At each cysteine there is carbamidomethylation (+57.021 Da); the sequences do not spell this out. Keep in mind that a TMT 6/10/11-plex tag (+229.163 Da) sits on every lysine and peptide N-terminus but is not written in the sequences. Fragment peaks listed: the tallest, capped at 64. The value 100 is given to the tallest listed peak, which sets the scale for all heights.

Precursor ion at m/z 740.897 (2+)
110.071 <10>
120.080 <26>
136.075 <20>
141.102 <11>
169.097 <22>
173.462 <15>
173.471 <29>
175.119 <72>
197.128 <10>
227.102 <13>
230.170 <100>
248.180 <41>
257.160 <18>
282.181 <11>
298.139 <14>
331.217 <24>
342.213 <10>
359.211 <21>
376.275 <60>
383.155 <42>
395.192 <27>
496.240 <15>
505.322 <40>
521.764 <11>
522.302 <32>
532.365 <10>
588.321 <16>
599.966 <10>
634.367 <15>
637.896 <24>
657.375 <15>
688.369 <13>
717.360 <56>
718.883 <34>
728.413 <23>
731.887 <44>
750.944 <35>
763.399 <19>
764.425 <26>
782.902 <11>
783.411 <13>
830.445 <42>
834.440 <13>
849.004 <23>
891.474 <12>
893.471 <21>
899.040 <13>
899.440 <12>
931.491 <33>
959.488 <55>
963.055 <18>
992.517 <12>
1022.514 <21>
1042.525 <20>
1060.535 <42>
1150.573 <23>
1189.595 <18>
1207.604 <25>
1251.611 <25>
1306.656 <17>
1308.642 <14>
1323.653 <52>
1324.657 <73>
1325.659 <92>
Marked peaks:
120.080,imm F
175.119,y1
230.170,whole tag
257.160,y2-17
331.217,b1
522.302,y4
588.321,b3
717.360,b4
731.887,precursor-18(2+)
764.425,y6
830.445,b5
893.471,y7
931.491,a6
959.488,b6
1022.514,y8
1042.525,b7-18
1060.535,b7
1150.573,y9
1189.595,b8-18
1207.604,b8
Peptide matches:
* TQEEIETFVR (99%)
Molecular formula: C62[13C]4H106N15[15N]O22; From protein: Uncharacterized protein (CTHT_0001040, G0RYY7); Species: Chaetomium thermophilum; Order not shown by the fragments: none

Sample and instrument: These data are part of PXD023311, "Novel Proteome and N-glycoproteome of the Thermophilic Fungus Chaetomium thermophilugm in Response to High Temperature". Sample species: Thermochaetoides thermophila. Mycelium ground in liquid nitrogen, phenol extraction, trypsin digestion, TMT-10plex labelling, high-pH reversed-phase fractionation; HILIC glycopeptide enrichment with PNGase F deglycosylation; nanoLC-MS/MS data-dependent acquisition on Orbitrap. Conditions of this sample: strain: CGMCC 3.17990; material: mycelium; medium: CCM medium; time: 3 days growth; temperature: 30, 50 and 55 °C mixed in one TMT set; fraction: 6. The enzyme used for digestion was trypsin. The fragmentation method was HCD, and the measurements were made on Q Exactive Plus.